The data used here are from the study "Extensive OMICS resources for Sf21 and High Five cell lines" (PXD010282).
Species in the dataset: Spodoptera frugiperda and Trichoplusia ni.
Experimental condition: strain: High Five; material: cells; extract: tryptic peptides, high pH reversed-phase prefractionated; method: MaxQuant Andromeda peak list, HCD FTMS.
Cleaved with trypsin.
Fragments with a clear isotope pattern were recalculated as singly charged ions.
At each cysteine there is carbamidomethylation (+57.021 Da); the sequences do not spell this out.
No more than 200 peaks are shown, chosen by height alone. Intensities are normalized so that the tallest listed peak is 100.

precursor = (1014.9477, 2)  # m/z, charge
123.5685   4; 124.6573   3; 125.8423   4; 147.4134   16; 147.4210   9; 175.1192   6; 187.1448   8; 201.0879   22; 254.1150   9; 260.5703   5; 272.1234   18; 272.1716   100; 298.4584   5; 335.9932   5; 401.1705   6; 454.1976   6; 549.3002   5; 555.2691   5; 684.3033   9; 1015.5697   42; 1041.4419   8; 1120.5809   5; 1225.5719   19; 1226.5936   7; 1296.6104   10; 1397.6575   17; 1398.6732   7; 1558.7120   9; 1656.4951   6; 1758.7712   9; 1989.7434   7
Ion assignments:
y4: 555.2691
y5 +E: 684.3033
y8 +ELD: 1041.4419
y10 +AL: 1225.5719
y11 +A: 1296.6104
y12 +T: 1397.6575
b2 +EA: 201.0879
b3 +A: 272.1234
b4 +E: 401.1705
b3-H2O: 254.1150
b5-H2O: 454.1976
Hits:
1. EAAEACTAALELDENYMK, probability 0.99
PTMs: only the fixed ones | Calculated mass: 2027.8816 Da | Mass error: -0.4 ppm | Explained intensity: 33% | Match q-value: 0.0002 | Precursor neutral mass: 2027.881 Da